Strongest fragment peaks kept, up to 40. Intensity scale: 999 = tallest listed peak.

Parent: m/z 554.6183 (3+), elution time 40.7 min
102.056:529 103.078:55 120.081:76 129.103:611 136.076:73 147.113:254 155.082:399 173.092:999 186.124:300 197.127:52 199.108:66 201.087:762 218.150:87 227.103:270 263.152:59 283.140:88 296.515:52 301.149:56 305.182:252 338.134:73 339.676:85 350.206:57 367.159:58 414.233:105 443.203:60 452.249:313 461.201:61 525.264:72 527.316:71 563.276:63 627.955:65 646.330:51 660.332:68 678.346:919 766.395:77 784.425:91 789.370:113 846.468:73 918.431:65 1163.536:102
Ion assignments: 102.06 is immonium E, 120.08 is immonium F, 129.10 is y1-H2O, 147.11 is y1, 173.09 is a2, 186.12 is internal GK, 199.11 is internal EP-CO, 201.09 is b2, 218.15 is y2, 227.10 is internal EP, 301.15 is internal GKD, 305.18 is y3, 339.68 is y6++, 414.23 is internal LGKD, 452.25 is y4, 461.20 is internal PEFS, 563.28 is y5-H2O, 646.33 is y11++, 660.33 is y6-H2O, 678.35 is y6, 789.37 is y7-H2O
Interpretation: AELGKDLQEPEFSAK
Confidence in the match: 99%
Elemental formula: C73H116N18O26
Theoretical neutral mass: 1660.8308 Da
Explained intensity: 79%
Bond coverage: 7 of 14
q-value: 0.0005
Source protein: Histamine N-methyltransferase (HNMT, P50135)
Protein positions: 260-274
Order not shown by the fragments: A1-E2, L3-G4, K5-E9, P10-E11

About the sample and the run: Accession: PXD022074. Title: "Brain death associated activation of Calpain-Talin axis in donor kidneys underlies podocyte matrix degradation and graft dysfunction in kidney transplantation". Sample organism: Homo sapiens. Sample details: run type: fraction series; material: kidney cortex biopsy, pooled; fraction: gel slice 17. Proteolysis: trypsin. Measurements were performed with Q Exactive HF as the instrument.